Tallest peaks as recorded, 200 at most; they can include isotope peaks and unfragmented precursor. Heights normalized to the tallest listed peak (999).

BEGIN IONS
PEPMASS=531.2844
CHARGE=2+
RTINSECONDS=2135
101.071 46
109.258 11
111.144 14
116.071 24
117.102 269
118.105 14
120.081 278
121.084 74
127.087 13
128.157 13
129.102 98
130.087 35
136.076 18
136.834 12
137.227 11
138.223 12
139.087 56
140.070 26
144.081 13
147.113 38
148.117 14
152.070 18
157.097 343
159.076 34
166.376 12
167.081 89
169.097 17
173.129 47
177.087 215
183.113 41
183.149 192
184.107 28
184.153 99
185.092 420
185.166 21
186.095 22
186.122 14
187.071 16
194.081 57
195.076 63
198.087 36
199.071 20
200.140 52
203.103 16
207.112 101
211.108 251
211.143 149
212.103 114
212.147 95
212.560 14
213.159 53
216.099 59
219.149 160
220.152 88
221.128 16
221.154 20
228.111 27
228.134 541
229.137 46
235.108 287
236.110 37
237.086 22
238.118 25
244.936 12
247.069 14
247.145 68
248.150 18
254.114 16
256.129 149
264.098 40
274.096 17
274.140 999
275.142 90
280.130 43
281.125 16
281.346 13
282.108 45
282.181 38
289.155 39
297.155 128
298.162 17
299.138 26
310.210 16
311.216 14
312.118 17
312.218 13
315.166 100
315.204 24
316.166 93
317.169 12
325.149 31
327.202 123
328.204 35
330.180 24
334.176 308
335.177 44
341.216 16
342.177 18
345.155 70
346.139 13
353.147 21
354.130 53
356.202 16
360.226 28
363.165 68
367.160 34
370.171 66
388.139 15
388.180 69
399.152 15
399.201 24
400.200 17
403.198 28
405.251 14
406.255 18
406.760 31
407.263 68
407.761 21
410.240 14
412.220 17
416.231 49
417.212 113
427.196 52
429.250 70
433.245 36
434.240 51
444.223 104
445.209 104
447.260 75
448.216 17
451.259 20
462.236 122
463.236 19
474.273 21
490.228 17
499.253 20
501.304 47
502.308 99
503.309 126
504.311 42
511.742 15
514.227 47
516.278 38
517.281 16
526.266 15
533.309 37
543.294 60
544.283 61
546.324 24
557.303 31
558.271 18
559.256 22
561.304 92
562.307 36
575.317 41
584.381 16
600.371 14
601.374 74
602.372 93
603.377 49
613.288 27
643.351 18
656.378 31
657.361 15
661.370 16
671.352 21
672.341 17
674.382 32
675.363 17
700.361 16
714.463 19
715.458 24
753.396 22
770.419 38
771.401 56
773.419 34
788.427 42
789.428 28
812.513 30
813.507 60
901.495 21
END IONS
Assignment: VQSFVLNPSA
Confidence: 0.99
Formula: C48H76N12O15 | Calculated mass: 1060.5553 Da | Intensity explained: 45% | Cleavages seen: 7 of 9 | Source protein: Venom factor isoform X1 (LOC106592053, A0ABM3DZ83) | Position in protein: 1043-1052 | Termini: one end was not made by the enzyme
Peak identities: immonium Q 101.071; immonium F 120.081; immonium F 13C 121.084; y2-H2O 159.076; y2 177.087; a2 200.140; b2-NH3 211.108; b2 228.134; b2 13C 229.137; y3-H2O 256.129; y3 274.140; y3 13C 275.142; b3-H2O 297.155; b3-H2O 13C 298.162; b3 315.166; internal SFV-H2O 316.166; internal SFV-H2O 13C 317.169; internal VLN 327.202; internal VLN 13C 328.204; internal SFV 334.176; internal SFV 13C 335.177; internal QSF-H2O 345.155; internal FVL 360.226; internal QSF 363.165; y4-H2O 370.171; y4 388.180; internal LNPS 412.220; a4 434.240; b4-H2O 444.223; b4-NH3 445.209; internal SFVL 447.260; b4 462.236; b4 13C 463.236; internal FVLN 474.273; a5 533.309; b5-H2O 543.294; b5-NH3 544.283; b5 561.304; b5 13C 562.307; b6-H2O 656.378; b6-NH3 657.361; b6 674.382; b7-H2O 770.419; b7-NH3 771.401; b7 788.427; b7 13C 789.428

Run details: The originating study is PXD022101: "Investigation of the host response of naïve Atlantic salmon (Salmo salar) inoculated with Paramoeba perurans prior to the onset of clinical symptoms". The sample material stems from Salmo salar. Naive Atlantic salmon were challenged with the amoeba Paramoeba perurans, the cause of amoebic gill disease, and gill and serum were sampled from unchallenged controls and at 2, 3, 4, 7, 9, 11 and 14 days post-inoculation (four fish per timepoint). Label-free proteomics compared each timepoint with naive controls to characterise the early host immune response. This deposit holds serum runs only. Sample conditions: material: blood serum. Digested with trypsin. Acquisition details: instrument Q Exactive, fragmentation HCD.